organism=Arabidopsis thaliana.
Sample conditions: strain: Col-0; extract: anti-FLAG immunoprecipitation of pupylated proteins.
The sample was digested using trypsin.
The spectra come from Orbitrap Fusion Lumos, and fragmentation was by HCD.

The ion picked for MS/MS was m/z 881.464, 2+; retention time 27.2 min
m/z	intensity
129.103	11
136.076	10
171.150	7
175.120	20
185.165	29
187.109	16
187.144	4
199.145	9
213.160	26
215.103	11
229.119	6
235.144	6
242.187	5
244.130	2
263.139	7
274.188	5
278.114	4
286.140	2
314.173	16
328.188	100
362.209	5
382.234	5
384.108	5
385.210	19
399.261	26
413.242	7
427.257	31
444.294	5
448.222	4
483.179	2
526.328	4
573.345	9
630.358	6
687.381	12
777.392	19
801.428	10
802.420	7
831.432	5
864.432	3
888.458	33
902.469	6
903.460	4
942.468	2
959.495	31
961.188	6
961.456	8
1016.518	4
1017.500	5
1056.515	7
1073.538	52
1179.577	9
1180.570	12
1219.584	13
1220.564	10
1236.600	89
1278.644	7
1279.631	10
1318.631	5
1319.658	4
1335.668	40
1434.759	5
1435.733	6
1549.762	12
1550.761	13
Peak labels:
ion	m/z
y1	175.120
y2	274.188
y5	687.381
y6	801.428
y7	888.458
y8	959.495
y9	1073.538
y10	1236.600
y11	1335.668
y13	1549.762
b2	213.160
b3	328.188
b4	427.257
b5	526.328
y8-NH3	942.468
y9-NH3	1056.515
y10-NH3	1219.584
y11-NH3	1318.631
a2	185.165
a4	399.261
internal-VV-CO	171.150
internal-DV-CO	187.109
internal-VV	199.145
internal-DV	215.103
internal-LD	229.119
internal-VY-CO	235.144
internal-VY	263.139
internal-YN	278.114
internal-DVV	314.173
internal-VVY	362.209
internal-VYNA	448.222
imm Y	136.076
y13 M+1	1550.761
Assignment: VLDVVYNASNNE(cam)LVR
Probability correct: 0.35
Next best: -
Neutral mass: 1760.913 Da